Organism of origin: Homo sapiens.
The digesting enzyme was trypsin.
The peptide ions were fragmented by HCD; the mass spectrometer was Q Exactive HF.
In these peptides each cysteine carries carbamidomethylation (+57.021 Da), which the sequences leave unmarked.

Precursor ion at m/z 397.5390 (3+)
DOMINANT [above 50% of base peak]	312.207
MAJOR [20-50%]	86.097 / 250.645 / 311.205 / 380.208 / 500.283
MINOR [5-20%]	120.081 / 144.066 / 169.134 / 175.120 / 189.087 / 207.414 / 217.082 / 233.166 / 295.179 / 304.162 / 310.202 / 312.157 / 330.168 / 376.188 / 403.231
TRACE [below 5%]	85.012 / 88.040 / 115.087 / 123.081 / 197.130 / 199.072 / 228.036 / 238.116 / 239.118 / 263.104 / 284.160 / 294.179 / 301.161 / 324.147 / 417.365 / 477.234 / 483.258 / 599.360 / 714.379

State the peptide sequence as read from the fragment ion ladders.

For precursor m/z 397.5390 and charge 3+: neutral mass 1189.595 Da.

y series | from C-terminus | start H2O + H+ (19.018):
y1 175.120: +156.102 = R
y2 304.162: +129.042 = E
y3 403.231: +99.069 = V
y4 500.283: +97.052 = P
y6 714.379: +214.096 = maybe D + V; order not shown
Difference between MH+ and the last y ion: 476.22 = a stretch of undetermined residues

b ladder (N-terminus first), start = proton (1.007):
b2 217.082: +216.075 = maybe D + T, or E + S; order not shown
b3 330.168: +113.086 = L/I
b4 477.234: +147.066 = F

What the steps support is <gap 216.075>LF<gap 214.096>PVER; they leave the rest open. I and L are not distinguished.

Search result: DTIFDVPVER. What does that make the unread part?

Gap 216.075 -> DT (216.075)
Gap 214.096 -> DV (214.095)
Calculated mass 1189.598 Da; observed 1189.595 Da.

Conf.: firm, 99%
Labelled peaks:
500.28	y4
86.10	L/I immonium
250.65	y4++
403.23	y3
312.16	b3-H2O
175.12	y1
304.16	y2
189.09	a2
217.08	b2
169.13	int. VP-CO
120.08	F immonium
376.19	int. IFD
330.17	b3
199.07	b2-H2O
197.13	int. VP
483.26	y4-NH3
714.38	y6
263.10	int. FD
477.23	b4
88.04	a1